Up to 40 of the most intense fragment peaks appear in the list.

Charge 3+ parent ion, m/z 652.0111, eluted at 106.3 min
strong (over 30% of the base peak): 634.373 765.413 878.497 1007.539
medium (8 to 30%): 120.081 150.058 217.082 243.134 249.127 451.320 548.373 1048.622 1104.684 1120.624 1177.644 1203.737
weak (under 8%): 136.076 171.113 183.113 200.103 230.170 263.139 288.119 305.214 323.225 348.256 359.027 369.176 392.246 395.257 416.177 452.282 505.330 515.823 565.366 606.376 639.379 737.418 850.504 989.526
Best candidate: (tmtpro)-SLEMLELGLSEAQVM - very high
Modified residues: a TMTpro tag on the N-terminus
Chemical formula: C78[13C]7H145N17[15N]2O28S2
Precursor error: -0.4 ppm
Share of listed intensity explained: 73%
Protein: Kinesin light chain 1 (Klc1, P37285)
Specificity: one end was not made by the enzyme
Residues whose order the peaks leave open: L9-Q13
Annotated peaks: 150.058 y1, 171.113 internal LG, 200.103 internal AQ, 217.082 internal SE, 243.134 internal LE, 249.127 y2, 288.119 internal SEA, 305.214 whole tag, 392.246 b1, 416.177 internal SEAQ, 505.330 b2, 606.376 a3, 634.373 b3, 737.418 a4, 765.413 b4, 850.504 a5, 878.497 b5, 989.526 b6-H2O, 1007.539 b6, 1120.624 b7, 1177.644 b8

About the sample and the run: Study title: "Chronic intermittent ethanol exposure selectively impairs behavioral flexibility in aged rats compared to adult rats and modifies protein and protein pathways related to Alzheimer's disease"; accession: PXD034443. The analysed material came from Rattus norvegicus. Recorded for this sample: material: hippocampus; time: young adult (8 weeks old at start); tmt mix: ethanol gavage and water gavage rats; fraction: 23. The digesting enzyme was trypsin. What were the spectra measured on? Q Exactive HF.